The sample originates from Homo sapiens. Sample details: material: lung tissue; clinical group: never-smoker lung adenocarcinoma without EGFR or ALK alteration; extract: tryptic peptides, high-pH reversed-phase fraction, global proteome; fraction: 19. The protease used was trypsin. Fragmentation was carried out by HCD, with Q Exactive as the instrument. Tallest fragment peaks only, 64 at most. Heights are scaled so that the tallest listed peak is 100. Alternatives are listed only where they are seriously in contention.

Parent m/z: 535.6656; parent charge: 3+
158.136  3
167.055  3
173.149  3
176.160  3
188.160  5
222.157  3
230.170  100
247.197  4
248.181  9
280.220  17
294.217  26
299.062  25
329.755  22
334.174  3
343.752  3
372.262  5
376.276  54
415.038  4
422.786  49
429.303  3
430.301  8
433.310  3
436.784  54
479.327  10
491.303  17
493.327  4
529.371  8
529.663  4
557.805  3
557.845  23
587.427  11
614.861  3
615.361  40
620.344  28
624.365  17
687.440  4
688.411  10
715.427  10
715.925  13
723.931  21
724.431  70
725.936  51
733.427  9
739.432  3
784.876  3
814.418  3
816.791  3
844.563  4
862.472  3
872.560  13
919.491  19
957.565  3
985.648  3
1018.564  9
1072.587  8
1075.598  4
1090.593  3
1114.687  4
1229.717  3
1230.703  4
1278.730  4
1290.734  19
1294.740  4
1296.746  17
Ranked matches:
#1 (tmt)-K(tmt)VGEIEDK(tmt): 0.99
Elemental formula: C63[13C]12H128N13[15N]3O21
Calculated mass: 1603.9754 Da
Precursor mass error: -0.2 ppm
Backbone bonds with an ion: 7 of 7
Protein match: Golgin subfamily B member 1 (GOLGB1, Q14789)
Protein positions: 2672-2679
Fragment matches: whole tag (230.170) | b4^2 (436.784) | y1 (376.276) | b7^2 (615.361) | y3 (620.344) | b1^2 (294.217) | b6^2 (557.845) | y6 (919.491) | y2 (491.303) | b4 (872.560) | b1 (587.427) | y4 (733.427) | y7 (1018.564) | b3^2 (372.262) | a4 (844.563) | b5^2 (493.327) | p-H2O^3 (529.663) | b6 (1114.687) | b2^2 (343.752) | y5 (862.472) | b7 (1229.717) | b5 (985.648)